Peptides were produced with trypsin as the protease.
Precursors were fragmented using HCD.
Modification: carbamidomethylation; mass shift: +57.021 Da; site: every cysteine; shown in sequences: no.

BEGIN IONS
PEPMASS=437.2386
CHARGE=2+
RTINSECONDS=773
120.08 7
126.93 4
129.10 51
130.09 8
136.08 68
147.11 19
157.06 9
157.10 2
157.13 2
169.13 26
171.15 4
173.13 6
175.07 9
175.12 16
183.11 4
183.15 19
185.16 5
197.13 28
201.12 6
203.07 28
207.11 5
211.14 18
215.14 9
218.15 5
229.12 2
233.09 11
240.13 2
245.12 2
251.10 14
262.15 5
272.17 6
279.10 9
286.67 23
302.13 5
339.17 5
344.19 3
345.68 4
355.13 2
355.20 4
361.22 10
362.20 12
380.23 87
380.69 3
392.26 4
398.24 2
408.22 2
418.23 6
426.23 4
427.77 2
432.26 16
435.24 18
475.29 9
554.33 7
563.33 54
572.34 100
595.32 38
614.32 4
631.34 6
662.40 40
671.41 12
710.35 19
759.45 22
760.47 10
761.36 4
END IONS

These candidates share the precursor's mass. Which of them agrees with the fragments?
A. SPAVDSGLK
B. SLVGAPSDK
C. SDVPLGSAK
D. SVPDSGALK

Answer: C
Ion matches (b and y): 2 for A, 2 for B, 9 for C and 3 for D.

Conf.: secure
Peak labels: 572.34 [y6], 129.10 [y1-H2O], 203.07 [b2], 286.67 [y6²⁺], 147.11 [y1], 671.41 [y7], 362.20 [y4], 475.29 [y5], 175.07 [a2], 130.09 [y1-NH3], 554.33 [y6-H2O], 201.12 [y2-NH3], 302.13 [b3], 218.15 [y2], 355.20 [PLGS internal], 426.23 [PLGSA internal], 344.19 [y4-H2O]